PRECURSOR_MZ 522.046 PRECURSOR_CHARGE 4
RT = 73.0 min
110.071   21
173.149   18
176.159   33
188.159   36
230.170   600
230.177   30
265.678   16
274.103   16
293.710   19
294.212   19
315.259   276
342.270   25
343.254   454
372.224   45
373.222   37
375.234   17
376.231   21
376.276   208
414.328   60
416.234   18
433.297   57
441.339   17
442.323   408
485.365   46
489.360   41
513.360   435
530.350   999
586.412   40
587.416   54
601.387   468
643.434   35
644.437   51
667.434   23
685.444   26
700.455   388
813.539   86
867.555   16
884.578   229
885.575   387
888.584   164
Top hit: (tmt)-ADHHATNGVVHLIDK(tmt)
Probability: 60%
Observed mass: 2084.155 Da
Explained peaks: 376.28 is y1 | 416.23 is b2 | 700.46 is y4-NH3 | 110.07 is immonium H | 230.17 is whole tag

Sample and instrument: The sample was prepared from Sus scrofa domesticus. Sample conditions: material: lung tissue; tmt mix: control and hydrogen sulfide inhalation lung samples; fraction: fraction 4. Digestion enzyme: trypsin. Fragmentation by HCD; spectra measured on Orbitrap Fusion Lumos.